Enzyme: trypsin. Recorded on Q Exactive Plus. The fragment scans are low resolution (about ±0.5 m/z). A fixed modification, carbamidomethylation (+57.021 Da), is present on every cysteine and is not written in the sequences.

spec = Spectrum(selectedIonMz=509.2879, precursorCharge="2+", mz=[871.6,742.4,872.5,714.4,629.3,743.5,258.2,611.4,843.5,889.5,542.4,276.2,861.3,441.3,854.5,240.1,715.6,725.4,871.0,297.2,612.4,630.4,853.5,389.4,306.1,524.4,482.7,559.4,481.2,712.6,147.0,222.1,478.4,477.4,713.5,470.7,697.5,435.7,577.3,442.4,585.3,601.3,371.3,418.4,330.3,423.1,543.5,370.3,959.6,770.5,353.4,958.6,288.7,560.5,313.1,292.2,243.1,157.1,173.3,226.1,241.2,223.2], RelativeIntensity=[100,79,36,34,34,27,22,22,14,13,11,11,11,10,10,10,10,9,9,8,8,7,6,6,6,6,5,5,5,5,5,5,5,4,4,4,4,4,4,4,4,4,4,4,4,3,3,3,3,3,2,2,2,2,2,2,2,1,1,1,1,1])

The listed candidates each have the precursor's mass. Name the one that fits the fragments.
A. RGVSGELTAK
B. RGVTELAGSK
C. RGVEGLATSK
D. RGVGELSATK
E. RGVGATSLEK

Option: E; peptide: RGVGATSLEK.

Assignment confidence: 99%
Fragment annotation: 147.0 y1; 276.2 y2; 389.4 y3; 577.3 y5; 861.3 y9; 370.3 b4; 441.3 b5; 542.4 b6; 629.3 b7; 742.4 b8; 871.6 b9; 258.2 y2-H2O; 371.3 y3-H2O; 559.4 y5-H2O; 524.4 b6-H2O; 611.4 b7-H2O; 725.4 b8-NH3; 853.5 b9-H2O; 854.5 b9-NH3; 843.5 y9-H2O or a9; 442.4 b5 13C; 543.5 b6 13C; 560.5 y5-H2O 13C; 743.5 b8 13C; 872.5 b9 13C